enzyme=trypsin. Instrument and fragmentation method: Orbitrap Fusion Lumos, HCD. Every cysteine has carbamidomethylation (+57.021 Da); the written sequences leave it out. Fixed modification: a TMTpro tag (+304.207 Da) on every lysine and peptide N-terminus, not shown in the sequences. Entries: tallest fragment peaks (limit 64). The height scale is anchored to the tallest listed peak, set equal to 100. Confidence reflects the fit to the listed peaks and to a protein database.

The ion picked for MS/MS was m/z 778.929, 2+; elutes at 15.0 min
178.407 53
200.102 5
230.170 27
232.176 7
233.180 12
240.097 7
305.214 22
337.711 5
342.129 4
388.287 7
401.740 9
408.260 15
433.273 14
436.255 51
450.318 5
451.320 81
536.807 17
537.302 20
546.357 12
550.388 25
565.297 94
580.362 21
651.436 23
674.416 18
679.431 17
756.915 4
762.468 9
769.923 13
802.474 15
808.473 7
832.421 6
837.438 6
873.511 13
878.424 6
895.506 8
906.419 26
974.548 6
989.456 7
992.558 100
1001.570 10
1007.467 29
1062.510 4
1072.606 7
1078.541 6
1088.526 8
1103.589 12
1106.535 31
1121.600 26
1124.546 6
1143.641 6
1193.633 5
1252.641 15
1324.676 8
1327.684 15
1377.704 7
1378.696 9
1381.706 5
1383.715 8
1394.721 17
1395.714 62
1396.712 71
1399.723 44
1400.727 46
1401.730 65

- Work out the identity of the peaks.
  451.320	y1 +K
550.388	y2 +V
651.436	y3 +T
895.506	y5 +DE
992.558	y6 +P
1121.600	y7 +E
436.255	b1 +M
565.297	b2 +E
906.419	b5 +PDE
1007.467	b6 +T
1106.535	b7 +V
762.468	y4-H2O
974.548	y6-H2O
1103.589	y7-H2O
989.456	b6-H2O
1088.526	b7-H2O
408.260	a1
537.302	a2
878.424	a5
1078.541	a7
769.923	parent-H2O²⁺
342.129	int(EPD)
305.214	tag ion

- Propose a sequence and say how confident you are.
  MEPDETVK, probability 99%

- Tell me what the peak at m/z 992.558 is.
  Ion: y6. m/z: 992.558. Corresponds to the last 6 residues (PDETVK), charge 1+.

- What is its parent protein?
  UV excision repair protein RAD23 homolog A (RAD23A, P54725), residues 19 to 26.